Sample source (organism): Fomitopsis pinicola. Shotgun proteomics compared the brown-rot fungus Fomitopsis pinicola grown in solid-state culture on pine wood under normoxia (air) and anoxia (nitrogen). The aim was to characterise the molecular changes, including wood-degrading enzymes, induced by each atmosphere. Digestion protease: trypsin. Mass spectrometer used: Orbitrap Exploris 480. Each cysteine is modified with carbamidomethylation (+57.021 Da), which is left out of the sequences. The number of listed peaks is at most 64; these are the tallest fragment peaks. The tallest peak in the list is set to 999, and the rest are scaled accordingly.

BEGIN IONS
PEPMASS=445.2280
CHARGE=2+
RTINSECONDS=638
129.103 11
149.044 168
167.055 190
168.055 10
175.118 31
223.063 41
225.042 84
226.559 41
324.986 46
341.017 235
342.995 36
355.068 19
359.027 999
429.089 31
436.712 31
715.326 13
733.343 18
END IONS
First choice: RTEAQER (90%)
Molecular formula: C34H60N14O14
Bonds covered: 2 of 6
Source protein: Eukaryotic translation initiation factor 3 subunit F (FOMPIDRAFT_1151491, S8F2J7)
Measured neutral mass: 888.441 Da
Residues the ladder does not order: T2-E6
Fragment assignments: 175.118 (y1); 436.712 (parent-NH3++); 733.343 (y6); 715.326 (b6)